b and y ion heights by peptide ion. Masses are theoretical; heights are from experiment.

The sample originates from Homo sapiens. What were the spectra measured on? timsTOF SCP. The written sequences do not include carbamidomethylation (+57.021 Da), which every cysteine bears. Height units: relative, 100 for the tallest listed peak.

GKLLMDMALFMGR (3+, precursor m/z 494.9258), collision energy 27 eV
299.208 = 28 [b3]
312.170 = 36 [y5²⁺]
363.181 = 44 [y3]
412.292 = 62 [b4]
430.722 = 30 [b8²⁺]
510.249 = 100 [y4]
543.332 = 31 [b5]
623.333 = 40 [y5]
658.359 = 15 [b6]
694.370 = 30 [y6]
789.400 = 11 [b7]
825.411 = 26 [y7]
860.437 = 25 [b8]

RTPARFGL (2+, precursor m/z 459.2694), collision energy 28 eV
426.246 = 100 [b4]
563.330 = 20 [y5]
582.347 = 42 [b5]
660.383 = 50 [y6]
761.430 = 46 [y7]

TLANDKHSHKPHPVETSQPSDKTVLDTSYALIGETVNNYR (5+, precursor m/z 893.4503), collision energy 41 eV
338.182 = 39 [y2]
448.217 = 61 [y7²⁺]
452.225 = 58 [y3]
515.246 = 25 [b5]
533.270 = 63 [y9²⁺]
566.268 = 49 [y4]
589.812 = 100 [y10²⁺]
615.323 = 74 [b11²⁺]
625.330 = 82 [y11²⁺]
643.341 = 94 [b6]
665.337 = 47 [y5]
683.852 = 67 [b12²⁺]
706.862 = 48 [y12²⁺]
766.384 = 40 [y6]
780.400 = 33 [b7]
781.913 = 58 [b14²⁺]
846.434 = 62 [b15²⁺]
858.415 = 78 [y15²⁺]
895.427 = 42 [y7]
952.448 = 50 [y8]
1004.491 = 22 [b9]
1015.015 = 68 [y18²⁺]
1065.532 = 38 [y9]
1096.546 = 73 [b20²⁺]

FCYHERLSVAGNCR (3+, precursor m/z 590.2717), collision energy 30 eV
308.106 = 40 [b2]
335.150 = 38 [y2]
369.139 = 49 [b5²⁺]
447.190 = 39 [b6²⁺]
471.170 = 36 [b3]
503.732 = 16 [b7²⁺]
506.214 = 27 [y4]
516.772 = 75 [y9²⁺]
547.248 = 100 [b8²⁺]
577.251 = 58 [y5]
581.293 = 66 [y10²⁺]
596.782 = 64 [b9²⁺]
608.229 = 69 [b4]
632.301 = 45 [b10²⁺]
649.823 = 64 [y11²⁺]
676.320 = 36 [y6]
731.354 = 93 [y12²⁺]
737.271 = 23 [b5]
763.352 = 34 [y7]
811.370 = 65 [y13²⁺]
876.436 = 27 [y8]
893.372 = 29 [b6]
1093.488 = 42 [b8]

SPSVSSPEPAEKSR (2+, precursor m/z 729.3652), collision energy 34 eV
262.151 = 100 [y2]
272.124 = 88 [b3]
458.225 = 73 [b5]
687.378 = 92 [y6]
913.474 = 37 [y8]
1087.538 = 84 [y10]

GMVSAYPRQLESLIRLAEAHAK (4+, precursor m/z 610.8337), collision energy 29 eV
218.150 = 60 [y2]
288.138 = 71 [b3]
355.209 = 10 [y3]
370.208 = 91 [y7²⁺]
375.170 = 81 [b4]
426.246 = 93 [y4]
555.289 = 80 [y5]
626.326 = 100 [y6]
669.380 = 74 [y12²⁺]
739.410 = 23 [y7]
773.408 = 89 [b14²⁺]
1043.559 = 42 [b19²⁺]
1103.567 = 20 [b10]

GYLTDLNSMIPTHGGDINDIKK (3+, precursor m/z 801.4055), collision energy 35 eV
221.092 = 19 [b2]
275.208 = 44 [y2]
334.176 = 95 [b3]
388.292 = 48 [y3]
435.224 = 79 [b4]
548.791 = 15 [y10²⁺]
550.251 = 8 [b5]
599.315 = 86 [y11²⁺]
617.362 = 48 [y5]
647.841 = 100 [y12²⁺]
663.335 = 15 [b6]
704.383 = 64 [y13²⁺]
722.350 = 59 [b13²⁺]
730.446 = 37 [y6]
769.903 = 69 [y14²⁺]
777.378 = 50 [b7]
813.419 = 38 [y15²⁺]
845.473 = 73 [y7]
870.441 = 65 [y16²⁺]
902.494 = 32 [y8]
926.983 = 40 [y17²⁺]
950.449 = 22 [b18²⁺]
959.516 = 29 [y9]
984.496 = 44 [y18²⁺]
1035.020 = 53 [y19²⁺]
1091.562 = 53 [y20²⁺]
1096.575 = 15 [y10]
1108.534 = 29 [b10]
1205.587 = 7 [b11]
1294.675 = 18 [y12]
1407.759 = 20 [y13]

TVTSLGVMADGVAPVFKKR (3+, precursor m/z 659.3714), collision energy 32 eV
303.214 = 96 [y2]
431.309 = 71 [y3]
501.316 = 100 [y9²⁺]
578.377 = 21 [y4]
659.869 = 76 [y12²⁺]
737.914 = 60 [y14²⁺]
774.498 = 77 [y6]
794.456 = 32 [y15²⁺]
837.972 = 70 [y16²⁺]
845.536 = 50 [y7]
888.495 = 57 [y17²⁺]
944.604 = 83 [y8]
1116.652 = 22 [y10]